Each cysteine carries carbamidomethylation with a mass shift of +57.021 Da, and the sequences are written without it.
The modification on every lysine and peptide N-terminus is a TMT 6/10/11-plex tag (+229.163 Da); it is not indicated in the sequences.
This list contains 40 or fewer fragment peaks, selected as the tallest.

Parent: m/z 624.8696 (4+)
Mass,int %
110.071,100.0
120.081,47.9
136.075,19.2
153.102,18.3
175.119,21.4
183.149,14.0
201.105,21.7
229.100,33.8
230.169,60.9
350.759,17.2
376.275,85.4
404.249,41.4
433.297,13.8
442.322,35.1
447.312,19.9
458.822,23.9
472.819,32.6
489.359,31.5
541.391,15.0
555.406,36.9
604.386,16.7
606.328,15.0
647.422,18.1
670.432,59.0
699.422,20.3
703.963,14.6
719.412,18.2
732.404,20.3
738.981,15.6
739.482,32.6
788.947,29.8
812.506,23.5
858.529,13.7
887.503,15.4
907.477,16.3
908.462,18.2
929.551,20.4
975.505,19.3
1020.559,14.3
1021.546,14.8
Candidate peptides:
- IVVEHIIMKPSCPLFVR, 0.99
Mods: only the fixed ones | Precursor mass error: -1.3 ppm | Share of listed intensity explained: 41% | Bonds covered: 8 of 16 | Protein match: Transmembrane protein 33 (Tmem33, Q9CR67) | Observed mass: 2495.449 Da
Annotated peaks:
  110.071 imm(H)
  230.169 cleaved tag
  670.432 b4
  120.081 imm(F)
  404.249 b5++
  442.322 b2
  788.947 y11++
  175.119 y1
  732.404 y10++
  975.505 y8
  541.391 b3

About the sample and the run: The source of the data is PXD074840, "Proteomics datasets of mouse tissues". The sample originates from Mus musculus. Conditions of this sample: strain: C57BL/6N; sex: male and female mixed in TMT set. The proteins had been digested by trypsin. Setup: Orbitrap Exploris 240, HCD.